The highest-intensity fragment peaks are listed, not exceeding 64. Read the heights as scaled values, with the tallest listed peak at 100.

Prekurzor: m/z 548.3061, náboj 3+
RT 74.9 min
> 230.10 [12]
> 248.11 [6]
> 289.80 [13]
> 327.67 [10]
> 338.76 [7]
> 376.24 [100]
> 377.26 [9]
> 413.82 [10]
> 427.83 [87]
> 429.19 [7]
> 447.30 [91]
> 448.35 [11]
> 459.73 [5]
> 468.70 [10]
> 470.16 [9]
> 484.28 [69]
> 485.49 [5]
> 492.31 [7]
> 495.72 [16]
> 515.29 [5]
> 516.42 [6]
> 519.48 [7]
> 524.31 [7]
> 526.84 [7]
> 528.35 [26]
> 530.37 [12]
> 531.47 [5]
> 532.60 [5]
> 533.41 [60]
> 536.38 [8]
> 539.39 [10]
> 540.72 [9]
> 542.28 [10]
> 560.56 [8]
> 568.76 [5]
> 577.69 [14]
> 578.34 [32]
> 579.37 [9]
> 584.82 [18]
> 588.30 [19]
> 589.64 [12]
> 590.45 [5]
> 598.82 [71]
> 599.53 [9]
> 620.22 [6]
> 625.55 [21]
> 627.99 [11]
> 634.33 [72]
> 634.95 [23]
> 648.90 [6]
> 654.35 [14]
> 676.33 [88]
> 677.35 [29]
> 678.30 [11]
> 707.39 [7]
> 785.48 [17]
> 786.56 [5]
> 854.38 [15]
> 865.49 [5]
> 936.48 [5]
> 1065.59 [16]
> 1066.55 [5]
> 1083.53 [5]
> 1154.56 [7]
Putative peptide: VSHIDVITAEMAK[TMT6plex]
Confidence in the match: 0.75
Peak annotations:
m/z 376.24: y1
m/z 447.30: y2
m/z 634.33: b12 2+
m/z 598.82: b11 2+
m/z 533.41: b10 2+
m/z 578.34: y3
m/z 625.55: b12-H2O 2+
m/z 1065.59: b10
m/z 289.80: y3 2+
m/z 448.35: y2 isotope
m/z 542.28: precursor-H2O 3+
m/z 468.70: b9 2+
m/z 579.37: y3 isotope
m/z 377.26: y1 isotope
m/z 707.39: y4
m/z 936.48: b9
m/z 1066.55: b10 isotope
m/z 459.73: b9-H2O 2+
m/z 865.49: b8

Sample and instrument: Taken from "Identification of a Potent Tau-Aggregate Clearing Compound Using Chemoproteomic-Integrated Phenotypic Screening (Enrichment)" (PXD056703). The origin of the sample is Homo sapiens. Chemoproteomic target identification for a tau-aggregate clearing compound: SH-SY5Y cells were treated with photoaffinity/alkyne probe compounds with or without excess competitor compound, and probe-labelled proteins were enriched and quantified by TMT multiplexing. The study aims to find the protein targets (e.g. ER thioredoxin-domain proteins) that mediate tau aggregate clearance. Protease used: trypsin. Fragment spectra were generated by CID and measured on Orbitrap Fusion Lumos. Fragment tolerance: 0.5 m/z.